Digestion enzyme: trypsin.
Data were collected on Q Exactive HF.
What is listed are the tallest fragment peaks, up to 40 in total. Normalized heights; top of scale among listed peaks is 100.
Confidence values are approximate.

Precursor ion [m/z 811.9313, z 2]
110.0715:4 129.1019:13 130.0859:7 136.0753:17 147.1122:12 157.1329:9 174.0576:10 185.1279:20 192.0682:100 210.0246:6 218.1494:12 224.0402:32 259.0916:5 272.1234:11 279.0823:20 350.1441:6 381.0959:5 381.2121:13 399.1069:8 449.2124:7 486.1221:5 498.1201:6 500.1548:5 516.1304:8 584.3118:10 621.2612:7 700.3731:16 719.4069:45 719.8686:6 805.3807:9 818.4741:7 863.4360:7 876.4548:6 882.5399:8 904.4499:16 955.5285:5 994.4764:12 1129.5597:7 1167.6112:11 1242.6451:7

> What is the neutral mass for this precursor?
Applying (m/z − 1.00728) × 2 yields 1621.848 Da.

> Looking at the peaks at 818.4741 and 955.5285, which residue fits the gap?
Taking the difference yields 137.0544, in agreement with histidine (H), residue mass 137.0589.

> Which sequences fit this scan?
LAVGDPDHVPAGIYAK 0.99

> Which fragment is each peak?
110.0715 [Imm-H], 129.1019 [y1-18], 130.0859 [y1-17], 136.0753 [Imm-Y], 147.1122 [y1], 157.1329 [a2], 185.1279 [b2], 218.1494 [y2], 272.1234 [int(VGD)], 350.1441 [int(PDH)], 381.2121 [y3], 449.2124 [int(PDHV)], 584.3118 [y11^2], 719.4069 [y7], 719.8686 [y14^2], 805.3807 [b8], 818.4741 [y8], 876.4548 [a9], 904.4499 [b9], 955.5285 [y9], 1129.5597 [b12], 1167.6112 [y11], 1242.6451 [b13]

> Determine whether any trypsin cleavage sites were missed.
Missed sites: 0.

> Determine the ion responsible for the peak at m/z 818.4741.
m/z 818.4741 is identified as y8, representing the last 8 residues (VPAGIYAK), charge 1+.

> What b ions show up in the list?
b2, b8, b9, b12 and b13.